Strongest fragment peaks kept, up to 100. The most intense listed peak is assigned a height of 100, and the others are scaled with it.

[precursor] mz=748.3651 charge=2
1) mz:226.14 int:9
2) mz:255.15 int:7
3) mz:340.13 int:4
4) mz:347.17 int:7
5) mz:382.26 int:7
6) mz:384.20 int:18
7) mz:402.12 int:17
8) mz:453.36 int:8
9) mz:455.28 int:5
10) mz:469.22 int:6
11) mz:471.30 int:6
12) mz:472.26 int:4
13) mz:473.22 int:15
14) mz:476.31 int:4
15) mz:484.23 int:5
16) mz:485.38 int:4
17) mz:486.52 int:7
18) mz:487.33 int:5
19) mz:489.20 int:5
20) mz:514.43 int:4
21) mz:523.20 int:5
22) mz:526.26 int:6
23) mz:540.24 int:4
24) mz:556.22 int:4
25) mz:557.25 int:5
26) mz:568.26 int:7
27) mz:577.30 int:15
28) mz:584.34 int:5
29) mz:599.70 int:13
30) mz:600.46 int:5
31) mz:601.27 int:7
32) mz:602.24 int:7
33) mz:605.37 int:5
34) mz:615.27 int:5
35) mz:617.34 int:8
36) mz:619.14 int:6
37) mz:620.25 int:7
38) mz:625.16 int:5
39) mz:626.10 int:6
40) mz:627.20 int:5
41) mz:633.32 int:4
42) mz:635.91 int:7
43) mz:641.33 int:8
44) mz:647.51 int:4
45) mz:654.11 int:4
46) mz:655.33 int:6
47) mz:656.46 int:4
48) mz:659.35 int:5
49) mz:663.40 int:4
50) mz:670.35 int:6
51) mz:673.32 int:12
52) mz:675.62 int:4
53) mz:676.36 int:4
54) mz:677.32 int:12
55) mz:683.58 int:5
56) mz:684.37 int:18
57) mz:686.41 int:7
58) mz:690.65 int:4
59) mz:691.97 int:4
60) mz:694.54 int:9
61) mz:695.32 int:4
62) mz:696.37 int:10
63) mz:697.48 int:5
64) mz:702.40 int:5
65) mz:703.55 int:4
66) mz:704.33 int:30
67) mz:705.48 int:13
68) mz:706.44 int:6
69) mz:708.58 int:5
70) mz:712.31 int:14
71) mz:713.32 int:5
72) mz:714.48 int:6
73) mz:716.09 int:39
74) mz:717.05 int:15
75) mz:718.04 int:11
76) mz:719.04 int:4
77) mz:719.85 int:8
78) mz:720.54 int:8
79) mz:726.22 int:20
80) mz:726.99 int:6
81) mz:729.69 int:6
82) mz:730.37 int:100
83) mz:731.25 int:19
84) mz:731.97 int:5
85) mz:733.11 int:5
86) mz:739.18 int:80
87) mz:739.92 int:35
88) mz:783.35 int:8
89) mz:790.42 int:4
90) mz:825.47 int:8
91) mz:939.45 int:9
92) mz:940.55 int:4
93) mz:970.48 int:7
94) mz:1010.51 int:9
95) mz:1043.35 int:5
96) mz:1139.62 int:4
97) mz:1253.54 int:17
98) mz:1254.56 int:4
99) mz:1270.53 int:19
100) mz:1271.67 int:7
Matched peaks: nothing assigned
Possible identities: no peptide assigned

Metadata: Mass spectrometer: Orbitrap Fusion ETD. Fragmentation method: CID. MS2 resolution: low (0.5 m/z tolerance). The sample consists of synthetic peptides.